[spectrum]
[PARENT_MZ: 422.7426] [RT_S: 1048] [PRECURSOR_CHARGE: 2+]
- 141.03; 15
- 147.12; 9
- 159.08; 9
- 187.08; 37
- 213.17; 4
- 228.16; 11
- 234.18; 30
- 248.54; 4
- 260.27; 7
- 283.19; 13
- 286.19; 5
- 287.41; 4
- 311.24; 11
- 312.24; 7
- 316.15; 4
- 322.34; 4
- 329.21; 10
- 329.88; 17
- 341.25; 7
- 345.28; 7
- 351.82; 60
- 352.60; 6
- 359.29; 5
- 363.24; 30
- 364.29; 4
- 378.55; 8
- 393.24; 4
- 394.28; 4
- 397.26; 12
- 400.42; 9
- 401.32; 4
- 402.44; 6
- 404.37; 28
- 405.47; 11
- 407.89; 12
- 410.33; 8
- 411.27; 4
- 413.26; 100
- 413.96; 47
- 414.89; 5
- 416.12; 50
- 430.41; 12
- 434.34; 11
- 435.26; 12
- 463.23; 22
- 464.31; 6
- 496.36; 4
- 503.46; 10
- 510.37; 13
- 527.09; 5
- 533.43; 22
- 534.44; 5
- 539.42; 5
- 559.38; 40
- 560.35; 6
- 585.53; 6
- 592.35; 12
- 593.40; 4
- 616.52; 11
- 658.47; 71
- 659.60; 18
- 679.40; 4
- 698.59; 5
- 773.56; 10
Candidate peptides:
* ADVEAVLK (confidence 99%)
Modifications: none; Bond coverage: 7 of 7; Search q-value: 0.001; From protein: Large ribosomal subunit protein P2 (P51408); Protein's organism: Trypanosoma brucei; Neutral mass: 843.471 Da; Order not shown by the fragments: none
Peaks accounted for: 147.12 = y1+, 159.08 = a2+, 187.08 = b2+, 260.27 = y2+, 286.19 = b3+, 329.88 = y6++, 341.25 = y3-H2O+, 359.29 = y3+, 397.26 = b4-H2O+, 413.96 = parent-H2O++, 430.41 = y4+, 559.38 = y5+, 560.35 = y5+ isotope, 585.53 = b6+, 658.47 = y6+, 659.60 = y6+ isotope, 698.59 = b7+, 773.56 = y7+

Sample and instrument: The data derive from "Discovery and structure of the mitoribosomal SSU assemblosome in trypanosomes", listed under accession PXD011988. The sample material stems from Trypanosoma brucei brucei TREU927. Affinity-purified small subunit assembly intermediate of the Trypanosoma brucei mitochondrial ribosome was analysed by LC-MS/MS to inventory mitoribosomal proteins and maturation factors. The inventory supported a cryo-EM structure. No comparison groups are designed. Experimental condition: strain: TREU927; material: affinity-purified mitoribosomal small subunit assembly intermediate. Digestion of the proteins employed trypsin. What were the spectra measured on? LTQ Orbitrap Elite. MS2 resolution: low (0.5 m/z tolerance).